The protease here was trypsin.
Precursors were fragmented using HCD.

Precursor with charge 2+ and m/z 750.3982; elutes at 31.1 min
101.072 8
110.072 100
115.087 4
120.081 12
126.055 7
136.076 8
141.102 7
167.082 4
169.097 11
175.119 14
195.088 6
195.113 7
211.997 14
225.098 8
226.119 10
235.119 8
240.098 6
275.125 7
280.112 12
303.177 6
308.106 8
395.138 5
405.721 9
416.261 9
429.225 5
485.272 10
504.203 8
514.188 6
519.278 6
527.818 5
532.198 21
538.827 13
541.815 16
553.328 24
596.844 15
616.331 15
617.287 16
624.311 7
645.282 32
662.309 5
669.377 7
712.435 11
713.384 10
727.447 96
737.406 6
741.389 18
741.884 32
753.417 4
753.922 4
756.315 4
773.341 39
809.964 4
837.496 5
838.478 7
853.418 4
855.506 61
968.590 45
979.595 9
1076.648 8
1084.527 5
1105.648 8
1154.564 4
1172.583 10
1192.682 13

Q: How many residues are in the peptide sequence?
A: 12 amino acid residues.

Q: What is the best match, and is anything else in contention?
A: C(+57.02)FSHLQPTLLQR [very high, 99%]

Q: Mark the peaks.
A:
101.072	imm. Q
110.072	imm. H
120.081	imm. F
175.119	y1
225.098	int SH
226.119	int QP
280.112	a2
303.177	y2
308.106	b2
395.138	b3
416.261	y3
504.203	a4
514.188	b4-H2O
532.198	b4
553.328	y9^2
596.844	y10^2
617.287	a5
645.282	b5
727.447	y6
741.389	precursor-H2O^2
741.884	precursor-NH3^2
756.315	b6-NH3
773.341	b6
837.496	y7-H2O
838.478	y7-NH3
855.506	y7
968.590	y8
1084.527	b9
1105.648	y9
1192.682	y10

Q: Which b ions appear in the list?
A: b2, b3, b4, b5, b6 and b9.

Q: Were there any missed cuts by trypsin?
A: None were missed.

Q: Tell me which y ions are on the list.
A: y1, y2, y3, y6, y7, y8, y9 and y10.

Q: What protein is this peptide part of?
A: PHD finger protein 13 (PHF13, Q86YI8), residues 89 to 100.